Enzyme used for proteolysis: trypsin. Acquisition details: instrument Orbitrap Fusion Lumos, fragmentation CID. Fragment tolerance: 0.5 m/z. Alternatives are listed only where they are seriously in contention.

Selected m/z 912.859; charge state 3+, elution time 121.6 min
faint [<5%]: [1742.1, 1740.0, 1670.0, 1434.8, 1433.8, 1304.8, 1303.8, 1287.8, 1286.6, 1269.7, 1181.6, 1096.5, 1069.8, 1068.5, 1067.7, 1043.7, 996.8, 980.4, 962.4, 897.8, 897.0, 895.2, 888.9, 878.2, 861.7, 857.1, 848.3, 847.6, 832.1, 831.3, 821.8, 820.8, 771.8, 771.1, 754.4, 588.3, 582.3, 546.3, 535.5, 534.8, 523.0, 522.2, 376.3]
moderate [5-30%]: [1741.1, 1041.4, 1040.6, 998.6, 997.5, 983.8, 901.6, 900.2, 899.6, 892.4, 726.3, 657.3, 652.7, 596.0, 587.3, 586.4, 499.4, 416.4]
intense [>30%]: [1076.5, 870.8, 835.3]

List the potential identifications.
(+229.16)-K(+229.16)EDLVFIFW(+31.99)APENAPLK(+229.16)
Estimated confidence: probable

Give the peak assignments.
376.3: y(1)+
499.4: y(7)++
522.2: b(5)++
586.4: y(3)+
596.0: b(6)++
652.7: b(7)++
657.3: y(4)+
726.3: b(8)++
835.3: b(9)++
870.8: b(10)++
980.4: y(7)-NH3+
997.5: y(7)+
998.6: y(7)+ iso1
1040.6: b(13)++
1068.5: y(8)+
1076.5: b(14)++
1181.6: b(16)++
1286.6: y(9)+
1303.8: b(7)+
1304.8: b(7)+ iso1
1740.0: b(10)+

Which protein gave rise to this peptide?
Cofilin-1 (Cfl1, P18760), residues 96 to 112.

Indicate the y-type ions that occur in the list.
y1, y3, y4, y7, y8 and y9.

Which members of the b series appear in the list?
b5, b6, b7, b8, b9, b10, b13, b14 and b16.